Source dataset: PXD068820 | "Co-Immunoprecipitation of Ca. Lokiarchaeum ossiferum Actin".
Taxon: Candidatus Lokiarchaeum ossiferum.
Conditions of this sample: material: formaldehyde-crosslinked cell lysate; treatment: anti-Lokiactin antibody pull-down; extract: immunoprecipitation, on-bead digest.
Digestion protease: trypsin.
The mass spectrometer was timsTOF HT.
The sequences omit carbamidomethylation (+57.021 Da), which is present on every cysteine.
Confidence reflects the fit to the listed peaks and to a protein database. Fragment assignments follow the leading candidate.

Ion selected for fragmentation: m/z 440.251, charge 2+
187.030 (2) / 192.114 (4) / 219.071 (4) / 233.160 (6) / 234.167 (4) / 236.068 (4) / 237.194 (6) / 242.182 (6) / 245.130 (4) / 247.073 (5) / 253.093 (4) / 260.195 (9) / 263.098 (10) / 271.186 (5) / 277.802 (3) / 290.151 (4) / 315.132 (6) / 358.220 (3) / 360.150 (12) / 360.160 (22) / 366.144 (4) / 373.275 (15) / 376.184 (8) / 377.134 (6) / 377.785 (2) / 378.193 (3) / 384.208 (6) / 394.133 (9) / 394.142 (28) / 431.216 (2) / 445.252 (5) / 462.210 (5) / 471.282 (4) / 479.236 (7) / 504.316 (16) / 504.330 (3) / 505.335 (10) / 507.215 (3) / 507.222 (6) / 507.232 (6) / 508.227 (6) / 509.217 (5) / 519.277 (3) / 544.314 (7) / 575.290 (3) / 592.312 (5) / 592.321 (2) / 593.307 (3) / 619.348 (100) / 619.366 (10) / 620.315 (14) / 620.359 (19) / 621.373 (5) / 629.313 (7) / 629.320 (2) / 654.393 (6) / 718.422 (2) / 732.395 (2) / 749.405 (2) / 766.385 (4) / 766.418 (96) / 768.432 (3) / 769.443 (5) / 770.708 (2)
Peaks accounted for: 260.195 is y2 +LK; 373.275 is y3 +L; 504.316 is y4 +M; 619.348 is y5 +D; 766.418 is y6 +F; 376.184 is b3 +LFD; 507.232 is b4 +M; 620.315 is b5 +L; 749.405 is y6-NH3; 233.160 is a2; 592.312 is a5; 245.130 is internal ML; 247.073 is internal DM; 360.160 is internal DML; 394.142 is internal FDM; 507.222 is internal FDML
Peptide: LFDMLLK 95%
Calculated monoisotopic mass: 878.4936 Da; From protein: Aromatic-amino-acid aminotransferase 2 (NEF87_002444, A0ABY6HUD6); Residues whose order the peaks leave open: L6-K7